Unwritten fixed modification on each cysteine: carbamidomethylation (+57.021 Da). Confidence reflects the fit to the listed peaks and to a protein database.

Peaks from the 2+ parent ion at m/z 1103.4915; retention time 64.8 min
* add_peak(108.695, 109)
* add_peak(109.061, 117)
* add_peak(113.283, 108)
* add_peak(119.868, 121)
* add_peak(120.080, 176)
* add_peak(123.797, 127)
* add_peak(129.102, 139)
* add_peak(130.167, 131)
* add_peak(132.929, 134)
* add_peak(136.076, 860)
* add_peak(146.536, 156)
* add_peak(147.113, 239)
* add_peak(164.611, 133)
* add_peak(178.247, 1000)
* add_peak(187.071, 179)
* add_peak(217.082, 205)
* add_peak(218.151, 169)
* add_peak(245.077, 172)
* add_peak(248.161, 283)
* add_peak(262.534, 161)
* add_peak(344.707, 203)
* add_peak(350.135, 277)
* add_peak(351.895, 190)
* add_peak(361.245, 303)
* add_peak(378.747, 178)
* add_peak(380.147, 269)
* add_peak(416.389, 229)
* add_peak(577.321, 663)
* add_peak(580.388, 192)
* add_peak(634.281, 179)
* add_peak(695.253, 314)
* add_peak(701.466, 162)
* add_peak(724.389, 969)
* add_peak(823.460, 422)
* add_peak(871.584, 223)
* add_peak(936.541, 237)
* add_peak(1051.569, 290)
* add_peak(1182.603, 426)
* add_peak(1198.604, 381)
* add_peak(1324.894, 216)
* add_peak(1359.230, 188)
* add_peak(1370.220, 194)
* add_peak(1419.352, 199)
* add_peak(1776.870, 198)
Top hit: ANYTDEQWM(ox)DIVFSELTK
Match confidence: 75%
Also possible: ANYTDEQW(ox)MDIVFSELTK, probability 15%
Same sequence; the site is what is uncertain.
Explained peaks for the first candidate:
120.080  immonium F
129.102  y1-H2O
136.076  immonium Y
147.113  y1
217.082  internal-TD
245.077  internal-DE
248.161  y2
361.245  y3
380.147  internal-YTD
577.321  y5
724.389  y6
823.460  y7
936.541  y8
1051.569  y9
1198.604  y10

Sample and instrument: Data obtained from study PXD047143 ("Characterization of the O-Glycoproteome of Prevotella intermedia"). Species sampled: Prevotella intermedia ATCC 25611 = DSM 20706. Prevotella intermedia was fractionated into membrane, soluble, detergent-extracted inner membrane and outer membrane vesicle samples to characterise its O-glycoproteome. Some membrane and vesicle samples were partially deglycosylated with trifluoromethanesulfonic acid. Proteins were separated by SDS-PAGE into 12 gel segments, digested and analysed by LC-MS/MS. The sample: strain: ATCC 25611. The proteins were cleaved with trypsin. MS instrument: Orbitrap Fusion Lumos.